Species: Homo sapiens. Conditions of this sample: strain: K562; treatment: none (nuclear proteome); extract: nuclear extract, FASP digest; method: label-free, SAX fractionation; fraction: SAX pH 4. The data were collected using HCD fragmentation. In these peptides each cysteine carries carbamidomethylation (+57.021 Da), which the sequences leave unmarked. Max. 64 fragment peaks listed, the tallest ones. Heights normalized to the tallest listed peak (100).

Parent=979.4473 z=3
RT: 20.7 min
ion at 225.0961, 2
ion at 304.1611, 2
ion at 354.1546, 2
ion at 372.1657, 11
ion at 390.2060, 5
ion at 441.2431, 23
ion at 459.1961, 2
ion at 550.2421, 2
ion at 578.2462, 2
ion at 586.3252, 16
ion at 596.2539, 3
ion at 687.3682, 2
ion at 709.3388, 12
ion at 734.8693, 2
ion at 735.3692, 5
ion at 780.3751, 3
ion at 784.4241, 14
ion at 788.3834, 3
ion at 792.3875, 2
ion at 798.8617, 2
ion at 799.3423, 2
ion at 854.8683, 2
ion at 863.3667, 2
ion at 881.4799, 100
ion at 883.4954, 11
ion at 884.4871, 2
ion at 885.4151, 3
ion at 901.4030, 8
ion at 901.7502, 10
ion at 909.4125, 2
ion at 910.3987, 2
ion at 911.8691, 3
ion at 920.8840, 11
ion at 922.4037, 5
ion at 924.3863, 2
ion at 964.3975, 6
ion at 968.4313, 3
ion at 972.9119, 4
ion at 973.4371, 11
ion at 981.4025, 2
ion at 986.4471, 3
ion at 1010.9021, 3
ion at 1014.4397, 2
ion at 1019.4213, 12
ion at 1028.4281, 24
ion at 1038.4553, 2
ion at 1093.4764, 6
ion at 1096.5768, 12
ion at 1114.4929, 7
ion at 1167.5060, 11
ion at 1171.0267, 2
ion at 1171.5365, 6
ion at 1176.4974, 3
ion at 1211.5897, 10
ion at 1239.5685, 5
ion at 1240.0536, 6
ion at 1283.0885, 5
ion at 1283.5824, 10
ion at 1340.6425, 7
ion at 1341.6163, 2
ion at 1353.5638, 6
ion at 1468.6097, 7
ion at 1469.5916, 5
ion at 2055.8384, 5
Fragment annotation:
881.48,y8+
1028.43,b18++
441.24,y8++
586.33,y5+
784.42,y7+
1019.42,b18-H2O++
709.34,b6+
1096.58,y10+
973.44,prec-H2O+++
372.17,b3+
1167.51,b10+
920.88,b16++
1283.58,y23++ M+1
1211.59,y11+
1114.49,y20++
1340.64,y12+
1468.61,b13+
1353.56,b12+
964.40,b17++
390.21,y3+
1283.09,y23++
2055.84,b18+
1239.57,y22++
780.38,b7+
885.42,y16++
911.87,b16-H2O++
596.25,b5+
863.37,b15++
909.41,b8+
459.20,b4+
687.37,y6+
225.10,int. HS
1038.46,b9+
734.87,y13++
854.87,b15-NH3++
1171.03,y21++
792.39,y14++
578.25,b5-H2O+
354.15,b3-H2O+
798.86,b14++
Possible peptides:
  YAHSHLAEEEGEDKEDSQPPTPVSQR (prob. 99%)
Modifications: none
Elemental formula: C123H186N36O48
Bonds covered: 19 of 25
Stretches of unproven order: Y1-H3, G11-E12, P22-V23, S24-R26